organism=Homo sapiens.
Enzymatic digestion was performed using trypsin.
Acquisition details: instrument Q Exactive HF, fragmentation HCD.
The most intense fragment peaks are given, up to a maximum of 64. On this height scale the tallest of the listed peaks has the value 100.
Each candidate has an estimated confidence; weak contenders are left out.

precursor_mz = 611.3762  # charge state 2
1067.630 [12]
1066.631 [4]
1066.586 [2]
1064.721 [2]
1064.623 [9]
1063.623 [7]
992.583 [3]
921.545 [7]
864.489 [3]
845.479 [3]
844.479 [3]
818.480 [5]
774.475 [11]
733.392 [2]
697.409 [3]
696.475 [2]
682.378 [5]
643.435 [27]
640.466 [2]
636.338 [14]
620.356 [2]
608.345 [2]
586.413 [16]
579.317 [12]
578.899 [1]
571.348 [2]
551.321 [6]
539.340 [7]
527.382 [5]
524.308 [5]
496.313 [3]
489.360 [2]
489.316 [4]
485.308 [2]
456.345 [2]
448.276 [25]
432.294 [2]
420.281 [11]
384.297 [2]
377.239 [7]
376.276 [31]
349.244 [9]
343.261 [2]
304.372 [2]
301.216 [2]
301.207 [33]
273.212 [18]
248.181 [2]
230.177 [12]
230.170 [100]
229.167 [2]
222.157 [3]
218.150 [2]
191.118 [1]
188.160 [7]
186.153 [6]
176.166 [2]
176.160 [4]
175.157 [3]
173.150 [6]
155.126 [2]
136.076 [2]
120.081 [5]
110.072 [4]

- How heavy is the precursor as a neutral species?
  Multiplying (m/z − 1.00728) by 2 gives a neutral mass of 1220.738 Da.

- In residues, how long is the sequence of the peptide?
  A total of 7 residues.

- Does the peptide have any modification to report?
  Yes; a TMT 6/10/11-plex tag on the N-terminus and a TMT 6/10/11-plex tag on K7.

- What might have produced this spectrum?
  [TMT6plex]-AFMGPLK[TMT6plex]
Posterior probability: 99%
Not ruled out: none found

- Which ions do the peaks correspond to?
  cleaved tag (230.17); b1 (301.21); y1 (376.28); y4 (643.44); b2 (448.28); a1 (273.21); y3 (586.41); b4 (636.34); b3 (579.32); y5 (774.48); a2 (420.28); y6 (921.55); a3 (551.32); F immonium (120.08); y2 (489.36); a4 (608.35); b5 (733.39)